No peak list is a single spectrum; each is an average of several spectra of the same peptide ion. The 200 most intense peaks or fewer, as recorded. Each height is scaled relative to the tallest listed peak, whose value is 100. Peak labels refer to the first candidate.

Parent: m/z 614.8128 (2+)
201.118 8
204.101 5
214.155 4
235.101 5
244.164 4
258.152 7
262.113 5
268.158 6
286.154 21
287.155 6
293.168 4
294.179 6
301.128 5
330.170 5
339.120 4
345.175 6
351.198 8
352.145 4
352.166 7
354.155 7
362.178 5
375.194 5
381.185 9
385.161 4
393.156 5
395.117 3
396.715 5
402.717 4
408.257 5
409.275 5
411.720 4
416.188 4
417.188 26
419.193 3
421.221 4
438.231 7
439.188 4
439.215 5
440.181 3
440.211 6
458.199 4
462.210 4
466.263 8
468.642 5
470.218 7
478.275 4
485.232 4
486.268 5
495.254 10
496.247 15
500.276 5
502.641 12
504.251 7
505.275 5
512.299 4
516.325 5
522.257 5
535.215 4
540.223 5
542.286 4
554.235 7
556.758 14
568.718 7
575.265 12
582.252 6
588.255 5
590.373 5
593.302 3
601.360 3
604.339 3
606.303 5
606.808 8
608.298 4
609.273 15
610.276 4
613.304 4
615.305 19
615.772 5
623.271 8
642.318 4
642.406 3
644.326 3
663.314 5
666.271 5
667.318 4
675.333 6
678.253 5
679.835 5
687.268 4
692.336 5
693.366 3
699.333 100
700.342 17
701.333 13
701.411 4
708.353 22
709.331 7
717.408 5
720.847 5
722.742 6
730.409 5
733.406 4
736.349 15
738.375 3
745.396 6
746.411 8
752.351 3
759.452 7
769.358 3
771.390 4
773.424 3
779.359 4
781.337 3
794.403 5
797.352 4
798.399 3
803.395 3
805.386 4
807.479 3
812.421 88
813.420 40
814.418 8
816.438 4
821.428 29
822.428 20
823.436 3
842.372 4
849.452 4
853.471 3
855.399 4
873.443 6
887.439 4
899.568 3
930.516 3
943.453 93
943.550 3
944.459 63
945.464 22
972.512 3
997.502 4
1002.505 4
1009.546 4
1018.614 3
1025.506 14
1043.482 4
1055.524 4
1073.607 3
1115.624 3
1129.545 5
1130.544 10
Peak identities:
mz,ion
294.179,y2 +FK
351.198,y3 +G
438.231,y4 +S
495.254,y5 +G
642.318,y6 +F
699.333,y7 +G
812.421,y8 +I
943.453,y9 +M
1129.545,y10 +W
286.154,b2 +VW
417.188,b3 +M
794.403,y8-H2O
556.758,y10-NH3 2+
258.152,a2
606.303,parent-NH3 2+
262.113,internal GFG
375.194,internal IGFG
287.155,b2 iso1
700.342,y7 iso1
813.420,y8 iso1
814.418,y8 iso2
944.459,y9 iso1
945.464,y9 iso2
Peptide: VWMIGFGSGFK [firm]
Chemical formula: C60H85N13O13S | Matched intensity: 44% | Cleavages seen: 9 of 10

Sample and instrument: The sample derives from Zea mays. Peptides were fragmented with CID.